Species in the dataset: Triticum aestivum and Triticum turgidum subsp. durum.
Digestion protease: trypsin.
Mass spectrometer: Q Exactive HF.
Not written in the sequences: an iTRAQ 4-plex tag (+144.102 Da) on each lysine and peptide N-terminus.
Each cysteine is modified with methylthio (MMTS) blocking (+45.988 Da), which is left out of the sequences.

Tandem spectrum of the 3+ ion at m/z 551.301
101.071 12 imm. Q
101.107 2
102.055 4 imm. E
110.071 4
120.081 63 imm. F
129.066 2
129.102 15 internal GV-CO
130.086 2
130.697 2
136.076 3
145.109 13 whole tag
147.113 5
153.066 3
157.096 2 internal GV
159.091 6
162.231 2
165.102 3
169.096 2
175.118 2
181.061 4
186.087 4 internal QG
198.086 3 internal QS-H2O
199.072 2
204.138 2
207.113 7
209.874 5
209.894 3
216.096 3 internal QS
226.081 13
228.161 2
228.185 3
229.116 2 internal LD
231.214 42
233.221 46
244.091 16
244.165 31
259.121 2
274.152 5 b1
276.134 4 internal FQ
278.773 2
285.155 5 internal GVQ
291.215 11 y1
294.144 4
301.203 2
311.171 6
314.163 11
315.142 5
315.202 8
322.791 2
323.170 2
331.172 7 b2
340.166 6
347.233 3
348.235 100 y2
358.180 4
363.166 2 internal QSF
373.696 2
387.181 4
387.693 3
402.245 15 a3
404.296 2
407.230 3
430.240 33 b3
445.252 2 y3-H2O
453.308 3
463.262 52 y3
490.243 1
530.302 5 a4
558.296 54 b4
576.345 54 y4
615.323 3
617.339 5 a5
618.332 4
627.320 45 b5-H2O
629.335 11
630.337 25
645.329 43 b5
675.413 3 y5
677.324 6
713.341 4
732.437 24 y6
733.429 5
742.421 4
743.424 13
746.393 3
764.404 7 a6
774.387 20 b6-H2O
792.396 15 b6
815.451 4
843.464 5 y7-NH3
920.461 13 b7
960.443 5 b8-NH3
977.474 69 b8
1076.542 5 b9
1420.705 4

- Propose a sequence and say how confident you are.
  {"EGVQSFQGVLDGK": 0.99}

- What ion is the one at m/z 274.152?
  m/z 274.152 corresponds to b1, i.e. the first residue (E), charge 1+.

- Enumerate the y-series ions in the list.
  y1, y2, y3, y4, y5 and y6.

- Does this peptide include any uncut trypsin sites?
  It has none.